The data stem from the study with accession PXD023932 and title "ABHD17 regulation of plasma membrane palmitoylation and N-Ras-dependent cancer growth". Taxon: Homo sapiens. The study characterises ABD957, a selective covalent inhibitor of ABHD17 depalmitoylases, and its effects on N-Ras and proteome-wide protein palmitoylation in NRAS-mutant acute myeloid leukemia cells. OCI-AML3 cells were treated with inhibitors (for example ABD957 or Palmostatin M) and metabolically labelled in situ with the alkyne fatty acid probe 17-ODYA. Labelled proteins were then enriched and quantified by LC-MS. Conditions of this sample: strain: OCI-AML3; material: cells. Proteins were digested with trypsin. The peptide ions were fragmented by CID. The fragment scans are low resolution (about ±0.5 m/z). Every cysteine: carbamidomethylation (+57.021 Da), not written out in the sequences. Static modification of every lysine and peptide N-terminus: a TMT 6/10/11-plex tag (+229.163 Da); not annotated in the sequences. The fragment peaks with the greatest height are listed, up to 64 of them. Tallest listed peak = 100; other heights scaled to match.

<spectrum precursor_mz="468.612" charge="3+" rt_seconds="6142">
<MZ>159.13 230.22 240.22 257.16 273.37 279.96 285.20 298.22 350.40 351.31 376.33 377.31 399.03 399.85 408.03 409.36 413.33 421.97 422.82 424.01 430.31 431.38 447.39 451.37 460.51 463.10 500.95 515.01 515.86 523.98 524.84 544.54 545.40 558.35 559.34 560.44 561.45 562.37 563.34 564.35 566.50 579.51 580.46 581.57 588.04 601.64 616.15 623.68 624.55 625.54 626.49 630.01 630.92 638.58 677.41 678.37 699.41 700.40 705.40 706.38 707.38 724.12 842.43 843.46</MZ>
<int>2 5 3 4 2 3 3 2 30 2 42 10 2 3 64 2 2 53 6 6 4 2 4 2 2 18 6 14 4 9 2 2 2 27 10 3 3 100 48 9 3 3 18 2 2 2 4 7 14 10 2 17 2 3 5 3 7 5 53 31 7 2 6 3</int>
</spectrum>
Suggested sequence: SIQFHWK
Confidence: firm
Modifications: only the fixed ones; Chemical formula: C62[13C]8H104N14[15N]2O14; Theoretical neutral mass: 1402.8127 Da; Bond coverage: 5 of 6; Species: Homo sapiens; Precursor neutral mass: 1402.814 Da; Order not shown by the fragments: S1-I2
Peak identities:
159.13: imm(W)
350.40: y3²⁺
376.33: y1
377.31: y1+i
421.97: b5²⁺
430.31: b2
431.38: b2+i
515.01: b6²⁺
558.35: b3
559.34: b3+i
562.37: y2
563.34: y2+i
699.41: y3
705.40: b4
706.38: b4+i
842.43: b5
843.46: b5+i